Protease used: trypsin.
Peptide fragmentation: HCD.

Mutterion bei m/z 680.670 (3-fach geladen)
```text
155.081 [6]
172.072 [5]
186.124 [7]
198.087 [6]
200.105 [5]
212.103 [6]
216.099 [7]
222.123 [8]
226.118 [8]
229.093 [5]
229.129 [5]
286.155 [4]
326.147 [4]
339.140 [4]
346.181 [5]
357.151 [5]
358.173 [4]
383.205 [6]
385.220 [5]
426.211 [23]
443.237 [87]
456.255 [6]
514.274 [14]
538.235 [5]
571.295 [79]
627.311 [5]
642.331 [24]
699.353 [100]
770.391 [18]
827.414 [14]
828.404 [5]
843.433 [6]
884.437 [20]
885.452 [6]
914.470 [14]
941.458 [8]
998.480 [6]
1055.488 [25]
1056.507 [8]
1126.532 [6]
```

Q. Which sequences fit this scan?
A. GKGAAATAASGAAGGGGGAGAGAPGGGR (very strong, 99%)

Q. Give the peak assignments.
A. [(346.181, "y4"), (443.237, "y5"), (222.123, "y5^2+"), (514.274, "y6"), (571.295, "y7"), (286.155, "y7^2+"), (642.331, "y8"), (699.353, "y9"), (770.391, "y10"), (827.414, "y11"), (884.437, "y12"), (941.458, "y13"), (998.480, "y14"), (1055.488, "y15"), (1126.532, "y16"), (828.404, "y23^2+"), (186.124, "b2"), (385.220, "b5"), (456.255, "b6"), (843.433, "b11"), (914.470, "b12"), (426.211, "y5-NH3"), (226.118, "b3-NH3"), (155.081, "internal PG"), (172.072, "internal GGG"), (198.087, "internal ASG-H2O"), (200.105, "internal GAA"), (212.103, "internal PGG"), (216.099, "internal ASG"), (229.093, "internal GGGG")]

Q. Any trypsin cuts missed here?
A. missed=1; after K2.

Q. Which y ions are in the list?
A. y4, y5, y6, y7, y8, y9, y10, y11, y12, y13, y14, y15, y16 and y23.

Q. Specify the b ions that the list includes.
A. b2, b5, b6, b11 and b12.